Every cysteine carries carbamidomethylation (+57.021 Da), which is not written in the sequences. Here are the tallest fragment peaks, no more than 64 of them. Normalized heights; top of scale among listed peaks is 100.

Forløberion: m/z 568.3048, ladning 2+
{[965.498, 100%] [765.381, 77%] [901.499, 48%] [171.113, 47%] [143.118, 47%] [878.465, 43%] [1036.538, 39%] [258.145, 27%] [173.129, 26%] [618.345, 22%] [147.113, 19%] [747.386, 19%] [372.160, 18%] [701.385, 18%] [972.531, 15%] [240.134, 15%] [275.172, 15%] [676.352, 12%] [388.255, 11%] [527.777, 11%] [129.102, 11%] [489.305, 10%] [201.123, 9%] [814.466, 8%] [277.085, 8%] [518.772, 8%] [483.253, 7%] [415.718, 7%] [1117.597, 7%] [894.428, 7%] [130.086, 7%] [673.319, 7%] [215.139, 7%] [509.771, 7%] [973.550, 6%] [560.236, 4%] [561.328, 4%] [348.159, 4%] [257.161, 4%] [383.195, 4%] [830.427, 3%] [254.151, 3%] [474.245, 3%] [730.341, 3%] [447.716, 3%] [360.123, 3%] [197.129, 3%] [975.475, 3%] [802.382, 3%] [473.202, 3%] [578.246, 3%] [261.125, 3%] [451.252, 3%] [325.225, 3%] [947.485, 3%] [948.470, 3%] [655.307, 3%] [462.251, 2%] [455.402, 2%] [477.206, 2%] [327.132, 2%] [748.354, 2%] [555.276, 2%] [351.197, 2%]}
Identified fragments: 147.113 y1+, 275.172 y2+, 388.255 y3+, 489.305 y4+, 618.345 y5+, 765.381 y6+, 383.195 y6++, 878.465 y7+, 965.498 y8+, 483.253 y8++, 1036.538 y9+, 518.772 y9++, 171.113 b2+, 258.145 b3+, 748.354 b7+, 129.102 y1-H2O+, 130.086 y1-NH3+, 257.161 y2-H2O+, 701.385 y6-CH4SO+, 351.197 y6-CH4SO++, 814.466 y7-CH4SO+, 901.499 y8-CH4SO+, 947.485 y8-H2O+, 948.470 y8-NH3+, 451.252 y8-CH4SO++, 474.245 y8-H2O++, 972.531 y9-CH4SO+, 509.771 y9-H2O++, 240.134 b3-H2O+, 730.341 b7-H2O+, 143.118 a2+, 173.129 internal SL-CO, 197.129 internal TI-H2O, 201.123 internal SL, 215.139 internal TI, 261.125 internal LM(ox), 277.085 internal M(ox)E, 348.159 internal SLM(ox)
Plausible peptides:
  VASLM(ox)ETIQK	very high
Calculated monoisotopic mass: 1134.5955 Da; Mass error: -0.4 ppm; Intensity explained: 83%; Cleavages seen: 9 of 9; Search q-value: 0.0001; Source protein: Sulfiredoxin (LOC113494613, A0A7E5VKN7); Residues: 52-61

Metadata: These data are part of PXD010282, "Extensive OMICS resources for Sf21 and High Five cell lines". Organisms in this study: Spodoptera frugiperda and Trichoplusia ni. Conditions of this sample: strain: High Five; material: cells; extract: tryptic peptides, high pH reversed-phase prefractionated; method: MaxQuant Andromeda peak list, HCD FTMS. Proteins were cut into peptides with trypsin. Note that fragments of known charge are reported as if singly charged.